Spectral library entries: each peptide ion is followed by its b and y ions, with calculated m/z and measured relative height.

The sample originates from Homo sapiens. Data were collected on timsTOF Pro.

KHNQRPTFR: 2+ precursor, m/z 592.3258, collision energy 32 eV
(266.1612,32%) = b2
(322.1874,34%) = y2
(508.2627,26%) = b4
(520.2878,45%) = y4
(664.3638,12%) = b5
(676.3889,57%) = y5
(918.4904,12%) = y7
(1009.5327,100%) = b8

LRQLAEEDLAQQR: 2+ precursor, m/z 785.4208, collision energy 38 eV
(270.1924,12%) = b2
(303.1775,30%) = y2
(398.2510,32%) = b3
(431.2361,33%) = y3
(582.3722,16%) = b5
(615.3573,100%) = y5
(711.4148,15%) = b6
(730.3842,55%) = y6
(840.4574,7%) = b7
(859.4268,23%) = y7
(955.4843,46%) = b8
(1059.5065,17%) = y9
(1068.5684,36%) = b9
(1172.5906,7%) = y10
(1300.6492,13%) = y11
(1395.7227,6%) = b12

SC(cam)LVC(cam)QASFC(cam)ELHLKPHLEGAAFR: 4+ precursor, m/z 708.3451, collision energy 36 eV
(248.0699,44%) = b2
(361.1540,44%) = b3
(450.7379,28%) = y8(2+)
(460.2224,46%) = b4
(464.2616,23%) = y4
(499.2643,20%) = y9(2+)
(521.2831,100%) = y5
(563.3118,74%) = y10(2+)
(619.8538,45%) = y11(2+)
(620.2531,72%) = b5
(650.3256,48%) = y6
(688.3833,92%) = y12(2+)
(744.9254,20%) = y13(2+)
(763.4097,63%) = y7
(809.4467,25%) = y14(2+)
(889.4620,51%) = y15(2+)
(900.4686,23%) = y8
(962.9962,58%) = y16(2+)
(997.5214,42%) = y9
(1006.5122,34%) = y17(2+)
(1042.0308,7%) = y18(2+)
(1106.0601,53%) = y19(2+)
(1125.6163,6%) = y10
(1155.5450,18%) = b19(2+)
(1186.0753,35%) = y20(2+)
(1238.7004,17%) = y11
(1375.7593,8%) = y12
(1488.8434,7%) = y13

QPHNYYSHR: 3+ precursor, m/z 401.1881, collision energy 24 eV
(200.1086,75%) = y3(2+)
(239.1139,45%) = b4(2+)
(281.6403,85%) = y4(2+)
(312.1779,64%) = y2
(363.1719,54%) = y5(2+)
(399.2099,100%) = y3
(477.2205,8%) = b4
(514.2227,19%) = b8(2+)
(562.2732,56%) = y4
(640.2838,8%) = b5
(725.3365,21%) = y5
(839.3795,42%) = y6
(976.4384,7%) = y7

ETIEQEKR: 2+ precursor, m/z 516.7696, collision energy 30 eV
(231.0975,42%) = b2
(303.2139,57%) = y2
(344.1816,28%) = b3
(432.2565,62%) = y3
(560.3151,81%) = y4
(601.2828,75%) = b5
(689.3577,100%) = y5
(802.4418,64%) = y6
(903.4894,22%) = y7

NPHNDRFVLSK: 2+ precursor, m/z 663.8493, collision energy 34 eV
(234.1448,100%) = y2
(347.2289,90%) = y3
(734.3329,61%) = b6
(749.4669,13%) = y6
(864.4938,15%) = y7
(881.4012,43%) = b7
(978.5367,32%) = y8
(980.4697,54%) = b8
(1093.5537,25%) = b9
(1115.5956,52%) = y9

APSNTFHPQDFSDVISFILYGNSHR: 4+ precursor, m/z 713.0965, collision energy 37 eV
(312.1779,13%) = y2
(367.1725,18%) = y6(2+)
(399.2099,25%) = y3
(423.7145,25%) = y7(2+)
(471.2198,4%) = b5
(480.2565,4%) = y8(2+)
(513.2528,37%) = y4
(548.2463,23%) = b10(2+)
(570.2743,100%) = y5
(597.3067,38%) = y10(2+)
(618.2882,4%) = b6
(621.7805,20%) = b11(2+)
(653.8488,12%) = y11(2+)
(665.2966,19%) = b12(2+)
(703.3830,16%) = y12(2+)
(722.8101,56%) = b13(2+)
(733.3376,82%) = y6
(755.3471,25%) = b7
(772.3442,23%) = b14(2+)
(804.4125,11%) = y14(2+)
(828.8863,20%) = b15(2+)
(846.4217,22%) = y7
(852.3999,15%) = b8
(872.4023,37%) = b16(2+)
(959.5057,24%) = y8
(980.4584,11%) = b9
(1048.0157,18%) = y18(2+)
(1106.5741,9%) = y9
(1193.6062,10%) = y10
(1306.6902,5%) = y11
(1543.6812,8%) = b14

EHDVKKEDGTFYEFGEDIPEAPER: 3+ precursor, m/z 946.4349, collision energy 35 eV
(267.1088,22%) = b2
(401.2143,66%) = y3
(472.2514,48%) = y4
(481.2041,19%) = b4
(570.2700,55%) = b10(2+)
(601.2940,38%) = y5
(643.8042,49%) = b11(2+)
(694.8201,47%) = y12(2+)
(698.3468,100%) = y6
(725.3359,32%) = b12(2+)
(789.8572,46%) = b13(2+)
(811.4308,67%) = y7
(849.8859,42%) = y14(2+)
(863.3914,18%) = b14(2+)
(891.9021,24%) = b15(2+)
(926.4578,9%) = y8
(956.4234,57%) = b16(2+)
(981.4636,25%) = b8
(1013.9369,25%) = b17(2+)
(1050.9553,9%) = y18(2+)
(1055.5004,19%) = y9
(1070.4789,56%) = b18(2+)
(1112.5219,46%) = y10
(1115.0028,31%) = y19(2+)
(1219.0452,53%) = b21(2+)
(1259.5902,25%) = y11
(1286.0979,10%) = y22(2+)
(1286.6012,22%) = b11
(1551.6962,38%) = y13

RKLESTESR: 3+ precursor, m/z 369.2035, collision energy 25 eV
(262.1510,100%) = y2
(285.2033,20%) = b2
(391.1936,86%) = y3
(398.2874,61%) = b3
(466.2458,29%) = b8(2+)
(492.2412,80%) = y4
(527.3300,96%) = b4
(579.2733,95%) = y5
(614.3621,8%) = b5
(708.3159,21%) = y6

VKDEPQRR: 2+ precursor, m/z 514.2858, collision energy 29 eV
(331.2201,9%) = y2
(343.1976,100%) = b3
(459.2787,27%) = y3
(472.2402,37%) = b4
(556.3314,35%) = y4
(685.3740,38%) = y5
(800.4009,8%) = y6
(853.4526,19%) = b7
(928.4959,19%) = y7

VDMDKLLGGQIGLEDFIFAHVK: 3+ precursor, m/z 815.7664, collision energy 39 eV
(383.2401,71%) = y3
(408.2202,50%) = b7(2+)
(436.7310,56%) = b8(2+)
(454.2773,27%) = y4
(461.1701,60%) = b4
(488.7662,90%) = y8(2+)
(529.2710,39%) = b10(2+)
(553.2875,30%) = y9(2+)
(585.8130,47%) = b11(2+)
(589.2650,39%) = b5
(601.3456,72%) = y5
(609.8295,12%) = y10(2+)
(614.3237,15%) = b12(2+)
(638.3402,77%) = y11(2+)
(670.8658,54%) = b13(2+)
(694.8823,38%) = y12(2+)
(702.3491,48%) = b6
(714.4297,43%) = y6
(735.3871,100%) = b14(2+)
(792.9005,26%) = b15(2+)
(815.4332,29%) = b7
(815.9330,84%) = y15(2+)
(861.4981,73%) = y7
(866.4348,98%) = b16(2+)
(872.4546,37%) = b8
(872.4750,44%) = y16(2+)
(929.0171,38%) = y17(2+)
(929.4761,24%) = b9
(976.5251,23%) = y8
(1050.5780,50%) = y19(2+)
(1057.5347,56%) = b10
(1100.5590,11%) = b20(2+)
(1105.5676,21%) = y9
(1150.0931,68%) = b21(2+)
(1170.6188,47%) = b11
(1218.6517,11%) = y10
(1227.6401,21%) = b12
(1275.6732,24%) = y11